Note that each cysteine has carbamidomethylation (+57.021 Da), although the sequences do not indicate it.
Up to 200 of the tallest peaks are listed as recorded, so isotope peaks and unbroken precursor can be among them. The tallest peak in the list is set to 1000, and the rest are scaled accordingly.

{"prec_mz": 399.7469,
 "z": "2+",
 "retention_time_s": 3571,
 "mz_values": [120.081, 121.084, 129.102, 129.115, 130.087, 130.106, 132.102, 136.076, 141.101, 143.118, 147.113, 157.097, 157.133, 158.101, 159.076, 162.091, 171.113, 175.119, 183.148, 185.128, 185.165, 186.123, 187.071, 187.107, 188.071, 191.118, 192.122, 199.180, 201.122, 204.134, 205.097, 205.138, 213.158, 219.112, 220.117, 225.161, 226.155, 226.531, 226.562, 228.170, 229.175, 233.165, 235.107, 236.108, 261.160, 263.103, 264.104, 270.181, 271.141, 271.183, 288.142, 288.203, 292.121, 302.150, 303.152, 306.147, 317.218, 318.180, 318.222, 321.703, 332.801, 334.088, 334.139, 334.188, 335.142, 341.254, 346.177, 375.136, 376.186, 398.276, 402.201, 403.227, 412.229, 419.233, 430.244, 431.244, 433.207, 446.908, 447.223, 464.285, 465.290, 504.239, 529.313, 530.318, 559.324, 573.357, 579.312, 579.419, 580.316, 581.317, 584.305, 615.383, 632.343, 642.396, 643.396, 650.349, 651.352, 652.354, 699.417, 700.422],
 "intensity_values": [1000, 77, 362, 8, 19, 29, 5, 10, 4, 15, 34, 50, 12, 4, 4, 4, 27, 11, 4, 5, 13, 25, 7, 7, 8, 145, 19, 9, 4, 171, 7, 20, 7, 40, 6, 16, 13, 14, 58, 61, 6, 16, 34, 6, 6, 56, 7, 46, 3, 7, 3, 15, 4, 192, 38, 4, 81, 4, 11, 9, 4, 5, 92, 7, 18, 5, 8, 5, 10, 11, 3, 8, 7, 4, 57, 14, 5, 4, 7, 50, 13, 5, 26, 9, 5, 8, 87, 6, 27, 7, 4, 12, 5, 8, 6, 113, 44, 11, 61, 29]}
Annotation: y1 +W = 205.097, y2 +P = 302.150, y3 +K = 430.244, y4 +V = 529.313, y5 +L = 642.396, y5^2 = 321.703, y6 +G = 699.417, b2 +VG = 157.097, b3 +L = 270.181, a2 = 129.102, int LVK = 341.254, int GLVK = 398.276, a2+i = 130.106, b2+i = 158.101, b3+i = 271.183, y2+i = 303.152, y3+i = 431.244, y4+i = 530.318, y5+i = 643.396, y6+i = 700.422
Suggested sequence: VGLVKPW
Confidence: very strong, 98%
Modified residues: none; Formula: C40H63N9O8; Precursor mass error: -0.9 ppm; Backbone bonds with an ion: 6 of 6; Protein match: Pyruvate synthase subunit PorA (Ferpe_1201, H9UCP6); Protein positions: 290-296; Protein's organism: Fervidobacterium pennivorans; Measured neutral mass: 797.479 Da; Peptide ends: one end was not made by the enzyme

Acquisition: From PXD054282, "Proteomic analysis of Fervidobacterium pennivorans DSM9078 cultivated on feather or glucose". The sample under study is from Fervidobacterium pennivorans DSM 9078. The enzyme used for digestion was trypsin. Analysis was carried out on Orbitrap Exploris 480.